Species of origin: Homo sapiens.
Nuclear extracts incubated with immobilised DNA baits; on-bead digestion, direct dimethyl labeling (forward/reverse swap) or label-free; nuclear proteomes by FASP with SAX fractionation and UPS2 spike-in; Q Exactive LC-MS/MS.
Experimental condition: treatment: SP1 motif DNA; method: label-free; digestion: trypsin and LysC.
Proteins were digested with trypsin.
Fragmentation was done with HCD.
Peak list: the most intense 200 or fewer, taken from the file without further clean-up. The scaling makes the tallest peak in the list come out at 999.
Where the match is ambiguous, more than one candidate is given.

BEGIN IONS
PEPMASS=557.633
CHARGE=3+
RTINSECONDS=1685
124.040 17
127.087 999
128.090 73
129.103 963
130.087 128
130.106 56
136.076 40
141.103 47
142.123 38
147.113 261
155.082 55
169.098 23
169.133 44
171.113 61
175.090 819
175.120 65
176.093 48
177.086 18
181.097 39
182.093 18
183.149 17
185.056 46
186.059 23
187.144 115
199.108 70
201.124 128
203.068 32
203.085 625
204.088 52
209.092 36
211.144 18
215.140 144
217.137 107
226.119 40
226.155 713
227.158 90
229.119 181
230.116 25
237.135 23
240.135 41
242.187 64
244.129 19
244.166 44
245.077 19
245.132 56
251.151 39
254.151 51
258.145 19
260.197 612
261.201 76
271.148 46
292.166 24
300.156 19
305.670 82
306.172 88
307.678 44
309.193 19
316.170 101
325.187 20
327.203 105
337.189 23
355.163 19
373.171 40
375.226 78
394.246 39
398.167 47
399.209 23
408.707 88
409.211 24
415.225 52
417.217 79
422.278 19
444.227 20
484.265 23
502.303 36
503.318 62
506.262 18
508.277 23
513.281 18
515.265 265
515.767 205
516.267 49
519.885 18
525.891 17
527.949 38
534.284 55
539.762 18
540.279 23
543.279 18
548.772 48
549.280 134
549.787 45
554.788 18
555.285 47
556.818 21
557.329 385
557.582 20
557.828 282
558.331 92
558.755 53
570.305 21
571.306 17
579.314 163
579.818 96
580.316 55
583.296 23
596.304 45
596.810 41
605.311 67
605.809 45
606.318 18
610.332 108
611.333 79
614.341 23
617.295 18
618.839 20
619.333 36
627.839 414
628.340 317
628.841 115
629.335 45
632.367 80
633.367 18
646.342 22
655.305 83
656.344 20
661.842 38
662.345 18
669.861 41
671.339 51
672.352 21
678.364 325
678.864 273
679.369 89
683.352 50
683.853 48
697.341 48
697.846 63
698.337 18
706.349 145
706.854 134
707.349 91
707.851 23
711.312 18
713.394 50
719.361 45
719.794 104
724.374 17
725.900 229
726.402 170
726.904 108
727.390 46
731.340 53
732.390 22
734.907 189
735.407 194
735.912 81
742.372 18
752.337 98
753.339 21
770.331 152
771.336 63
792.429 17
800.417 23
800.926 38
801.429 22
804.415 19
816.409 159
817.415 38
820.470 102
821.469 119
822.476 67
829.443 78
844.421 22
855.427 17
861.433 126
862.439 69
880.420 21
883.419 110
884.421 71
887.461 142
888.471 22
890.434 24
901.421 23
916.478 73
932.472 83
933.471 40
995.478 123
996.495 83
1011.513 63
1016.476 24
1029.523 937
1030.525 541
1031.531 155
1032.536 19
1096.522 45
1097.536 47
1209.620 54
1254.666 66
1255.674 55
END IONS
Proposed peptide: AMLTPKPAGGDEKDIK
Est. probability: 99%
Modified residues: none | Matched intensity: 64% | Bond coverage: 13 of 15 | Precursor neutral mass: 1669.877 Da | Residues whose order the peaks leave open: A1-M2, G10-D11
Annotated peaks:
- 147.113: y1 +K
- 260.197: y2 +I
- 375.226: y3 +D
- 503.318: y4 +K
- 632.367: y5 +E
- 804.415: y7 +GD
- 861.433: y8 +G
- 932.472: y9 +A
- 1029.523: y10 +P
- 515.265: y10^2+
- 579.314: y11^2+ +K
- 1254.666: y12 +P
- 627.839: y12^2+
- 678.364: y13^2+ +T
- 734.907: y14^2+ +L
- 203.085: b2 +AM
- 316.170: b3 +L
- 417.217: b4 +T
- 706.349: b14^2+
- 129.103: y1-H2O
- 130.087: y1-NH3
- 242.187: y2-H2O
- 307.678: y5-H2O^2+
- 1011.513: y10-H2O
- 506.262: y10-H2O^2+
- 570.305: y11-H2O^2+
- 618.839: y12-H2O^2+
- 725.900: y14-H2O^2+
- 399.209: b4-H2O
- 697.341: b14-H2O^2+
- 175.090: a2
- 141.103: PA-CO internal
- 169.098: PA internal
- 171.113: TP-CO internal
- 181.097: TP-H2O internal
- 187.144: LT-CO internal
- 199.108: TP internal
- 201.124: DI-CO internal
- 215.140: LT internal
- 217.137: ML-CO internal
- 226.119: PAG internal
- 226.155: PK internal
- 229.119: DI internal
- 240.135: EK-H2O internal
- 244.129: KD internal
- 245.077: DE internal
- 245.132: ML internal
- 258.145: EK internal
- 309.193: TPK-H2O internal
- 327.203: TPK internal
- 355.163: DEK-H2O internal
- 373.171: DEK internal
- 394.246: PKPA internal
- 398.167: PAGGD internal
- 130.106: y1-H2O 13C
- 176.093: a2 13C
- 204.088: b2 13C
- 227.158: PK internal 13C
- 261.201: y2 13C
- 515.767: y10^2+ 13C
- 516.267: y10^2+ 13C2
- 579.818: y11^2+ 13C
- 580.316: y11^2+ 13C2
- 628.340: y12^2+ 13C
- 628.841: y12^2+ 13C2
- 633.367: y5 13C
- 678.864: y13^2+ 13C
- 679.369: y13^2+ 13C2
- 697.846: b14-H2O^2+ 13C
- 706.854: b14^2+ 13C
- 707.349: b14^2+ 13C2
- 707.851: b14^2+ 13C3
- 726.402: y14-H2O^2+ 13C
- 726.904: y14-H2O^2+ 13C2
- 735.407: y14^2+ 13C
- 735.912: y14^2+ 13C2
- 862.439: y8 13C
- 933.471: y9 13C
- 1030.525: y10 13C
- 1031.531: y10 13C2
- 1032.536: y10 13C3
- 1255.674: y12 13C